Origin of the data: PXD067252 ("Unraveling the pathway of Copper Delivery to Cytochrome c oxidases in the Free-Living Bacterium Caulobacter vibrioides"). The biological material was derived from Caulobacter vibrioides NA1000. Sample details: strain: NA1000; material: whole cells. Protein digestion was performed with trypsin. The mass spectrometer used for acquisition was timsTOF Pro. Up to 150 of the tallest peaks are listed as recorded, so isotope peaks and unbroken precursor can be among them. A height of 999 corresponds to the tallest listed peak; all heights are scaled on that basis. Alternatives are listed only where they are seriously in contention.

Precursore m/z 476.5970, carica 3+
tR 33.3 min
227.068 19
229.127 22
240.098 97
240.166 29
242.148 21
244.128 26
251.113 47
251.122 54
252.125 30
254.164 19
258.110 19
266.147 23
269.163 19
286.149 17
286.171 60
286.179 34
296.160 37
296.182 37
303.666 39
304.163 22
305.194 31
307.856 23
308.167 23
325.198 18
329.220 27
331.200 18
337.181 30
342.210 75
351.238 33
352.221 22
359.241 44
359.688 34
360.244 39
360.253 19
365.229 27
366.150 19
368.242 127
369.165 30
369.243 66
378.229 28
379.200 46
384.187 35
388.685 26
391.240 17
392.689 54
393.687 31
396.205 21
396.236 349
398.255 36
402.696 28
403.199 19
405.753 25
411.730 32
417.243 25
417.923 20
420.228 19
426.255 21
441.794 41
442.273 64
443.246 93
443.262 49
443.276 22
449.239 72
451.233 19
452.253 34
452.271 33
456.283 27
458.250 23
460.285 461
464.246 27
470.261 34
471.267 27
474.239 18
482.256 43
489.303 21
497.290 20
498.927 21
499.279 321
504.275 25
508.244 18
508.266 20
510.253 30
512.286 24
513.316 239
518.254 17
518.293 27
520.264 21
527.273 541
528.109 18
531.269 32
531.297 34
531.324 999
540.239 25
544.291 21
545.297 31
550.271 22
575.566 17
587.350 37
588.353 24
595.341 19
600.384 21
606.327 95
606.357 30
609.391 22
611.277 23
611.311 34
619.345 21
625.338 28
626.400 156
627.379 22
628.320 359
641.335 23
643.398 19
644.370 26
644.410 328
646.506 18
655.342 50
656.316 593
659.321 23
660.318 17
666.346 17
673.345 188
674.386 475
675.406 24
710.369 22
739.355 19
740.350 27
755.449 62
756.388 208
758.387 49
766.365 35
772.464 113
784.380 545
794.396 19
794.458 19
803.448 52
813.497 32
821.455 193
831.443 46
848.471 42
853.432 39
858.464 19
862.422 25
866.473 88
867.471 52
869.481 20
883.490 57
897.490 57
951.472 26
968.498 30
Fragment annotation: y2-NH3+ 229.127 | internal EQ-H2O 240.098 | internal QL 242.148 | b2+ 254.164 | internal EQ 258.110 | b3-NH3+ 308.167 | b3+ 325.198 | y3-NH3+ 342.210 | y3+ 359.241 | a4+ 368.242 | a4+ isotope 369.243 | b4-H2O+ 378.229 | b7++ 392.689 | b4+ 396.236 | y4-H2O+ 442.273 | y4-NH3+ 443.262 | y4-H2O+ isotope 443.276 | b8++ 449.239 | y4+ 460.285 | a5+ 499.279 | y9-NH3++ 508.266 | b5-NH3+ 510.253 | y5-H2O+ 513.316 | b5+ 527.273 | y5+ 531.324 | y6-H2O+ 626.400 | y6-NH3+ 627.379 | a6+ 628.320 | y6+ 644.410 | b6+ 656.316 | y7-NH3+ 755.449 | b7-H2O+ 766.365 | y7+ 772.464 | b7+ 784.380 | y8-H2O+ 883.490 | b9-NH3+ 951.472 | b9+ 968.498
Top candidate: RPAAMEQLATLAR
Chance of being right: 99%
Not ruled out: nothing close
Calculated monoisotopic mass: 1426.7715 Da | Intensity explained: 59% | Backbone bonds with an ion: 9 of 12 | Protein: Signal recognition particle protein (srp, A0A0H3CCF4) | Position in protein: 142-154 | Neutral mass: 1426.769 Da | Stretches of unproven order: R1-P2, L11-R13
Probable co-eluting peptide: MFSGIIER (2+, m/z 476.75): y2+ 304.163 | b3+ 366.150 | y3+ 417.243 | y5+ 587.350 | y6+ 674.386 | y7+ 821.455